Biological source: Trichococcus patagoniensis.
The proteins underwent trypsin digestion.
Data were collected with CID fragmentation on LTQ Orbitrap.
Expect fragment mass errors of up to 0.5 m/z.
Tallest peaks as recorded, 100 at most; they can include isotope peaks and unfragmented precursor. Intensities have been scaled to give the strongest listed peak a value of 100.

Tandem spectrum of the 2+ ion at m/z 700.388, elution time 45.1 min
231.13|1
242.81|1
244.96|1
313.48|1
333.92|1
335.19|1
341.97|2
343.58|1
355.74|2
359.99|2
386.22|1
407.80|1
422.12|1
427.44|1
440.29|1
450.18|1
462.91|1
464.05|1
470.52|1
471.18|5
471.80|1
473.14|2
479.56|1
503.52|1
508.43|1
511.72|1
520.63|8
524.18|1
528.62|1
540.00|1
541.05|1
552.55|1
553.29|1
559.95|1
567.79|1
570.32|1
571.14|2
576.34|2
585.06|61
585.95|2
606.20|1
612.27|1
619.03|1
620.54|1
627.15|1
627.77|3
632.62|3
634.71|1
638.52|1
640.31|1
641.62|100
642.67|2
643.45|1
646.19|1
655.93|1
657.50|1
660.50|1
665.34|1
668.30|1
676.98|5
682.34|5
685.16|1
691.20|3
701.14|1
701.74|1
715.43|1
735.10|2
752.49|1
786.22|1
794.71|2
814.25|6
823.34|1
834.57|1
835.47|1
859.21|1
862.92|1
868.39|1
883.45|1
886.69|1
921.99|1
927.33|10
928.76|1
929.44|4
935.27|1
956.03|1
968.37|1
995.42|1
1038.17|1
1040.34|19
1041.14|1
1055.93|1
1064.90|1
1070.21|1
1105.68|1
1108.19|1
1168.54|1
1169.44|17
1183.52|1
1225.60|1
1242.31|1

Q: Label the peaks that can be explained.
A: y4 at 473.14 | y8 at 929.44 | b5 at 471.18 | b8 +PM[+15.9949]V at 814.25 | b9 +I at 927.33 | b10 +I at 1040.34 | b10 2+ at 520.63 | b11 +E at 1169.44 | b11 2+ at 585.06 | b12 2+ +L at 641.62 | precursor-H2O 2+ at 691.20

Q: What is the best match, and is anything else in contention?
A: RGDAAPM[+15.9949]VIIELV
Certainty: 0.99

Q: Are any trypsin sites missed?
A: Yes, 1: after R1.